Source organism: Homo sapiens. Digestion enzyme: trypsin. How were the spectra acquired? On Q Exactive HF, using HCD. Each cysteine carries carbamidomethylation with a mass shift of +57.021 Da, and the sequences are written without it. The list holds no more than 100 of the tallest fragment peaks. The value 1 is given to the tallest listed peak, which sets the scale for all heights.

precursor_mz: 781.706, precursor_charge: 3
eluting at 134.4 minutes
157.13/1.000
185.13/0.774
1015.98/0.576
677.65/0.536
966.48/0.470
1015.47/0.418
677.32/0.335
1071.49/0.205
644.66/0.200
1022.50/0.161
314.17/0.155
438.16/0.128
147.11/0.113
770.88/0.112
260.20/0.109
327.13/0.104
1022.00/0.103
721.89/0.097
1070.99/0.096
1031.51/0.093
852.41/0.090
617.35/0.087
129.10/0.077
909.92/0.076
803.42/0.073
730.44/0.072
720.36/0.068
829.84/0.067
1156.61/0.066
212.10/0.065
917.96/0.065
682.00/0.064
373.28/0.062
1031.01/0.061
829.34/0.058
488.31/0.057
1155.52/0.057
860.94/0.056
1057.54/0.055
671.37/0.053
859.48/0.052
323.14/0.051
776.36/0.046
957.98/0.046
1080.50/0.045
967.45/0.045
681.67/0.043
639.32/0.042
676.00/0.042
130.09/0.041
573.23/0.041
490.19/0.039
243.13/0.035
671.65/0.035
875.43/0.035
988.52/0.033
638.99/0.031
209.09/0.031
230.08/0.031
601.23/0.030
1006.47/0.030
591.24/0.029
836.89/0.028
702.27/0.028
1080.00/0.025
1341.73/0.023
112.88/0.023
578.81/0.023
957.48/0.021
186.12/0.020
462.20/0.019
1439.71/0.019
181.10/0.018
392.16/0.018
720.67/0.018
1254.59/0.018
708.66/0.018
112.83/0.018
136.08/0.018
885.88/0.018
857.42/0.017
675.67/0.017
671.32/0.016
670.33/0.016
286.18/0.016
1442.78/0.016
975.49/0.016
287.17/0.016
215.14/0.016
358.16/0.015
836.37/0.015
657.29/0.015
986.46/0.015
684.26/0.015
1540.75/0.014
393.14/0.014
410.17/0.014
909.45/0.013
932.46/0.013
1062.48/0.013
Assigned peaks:
* 147.11 = y1
* 260.20 = y2
* 373.28 = y3
* 488.31 = y4
* 617.35 = y5
* 730.44 = y6
* 859.48 = y7
* 988.52 = y8
* 1155.52 = y9
* 1254.59 = y10
* 1439.71 = y12
* 720.36 = y12++
* 1540.75 = y13
* 770.88 = y13++
* 852.41 = y14++
* 909.92 = y15++
* 1015.47 = y17++
* 677.32 = y17+++
* 1080.00 = y18++
* 185.13 = b2
* 314.17 = b3
* 129.10 = y1-H2O
* 130.09 = y1-NH3
* 1057.54 = y9-H3PO4
* 1156.61 = y10-H3PO4
* 578.81 = y10-H3PO4++
* 1341.73 = y12-H3PO4
* 671.37 = y12-H3PO4++
* 1442.78 = y13-H3PO4
* 721.89 = y13-H3PO4++
* 803.42 = y14-H3PO4++
* 860.94 = y15-H3PO4++
* 917.96 = y16-H3PO4++
* 966.48 = y17-H3PO4++
* 1006.47 = y17-H2O++
* 1031.01 = y18-H3PO4++
* 1070.99 = y18-H2O++
* 157.13 = a2
* 286.18 = a3
* 186.12 = internal-GK
* 212.10 = internal-PN
* 215.14 = internal-IE-CO
* 230.08 = internal-ND
* 243.13 = internal-IE
* 287.17 = internal-TGK
* 327.13 = internal-PND
* 358.16 = internal-IED
* 393.14 = internal-NDY
* 490.19 = internal-PNDY
* 591.24 = internal-PNDYT
* 136.08 = Y immonium
* 677.65 = y17+++ iso1
* 1015.98 = y17++ iso1
* 1031.51 = y18-H3PO4++ iso1
* 1071.49 = y18-H2O++ iso1
* 1080.50 = y18++ iso1
Best candidate: AIEPNDYTGKVS(+79.97)EEIEDIIK (near certain)
Chemical formula: C99H160N23O40P
Theoretical neutral mass: 2342.0931 Da
Intensity explained: 80%
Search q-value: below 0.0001
Species: Homo sapiens
Observed mass: 2342.096 Da
Residues whose order the peaks leave open: A1-I2, P4-N5, G9-K10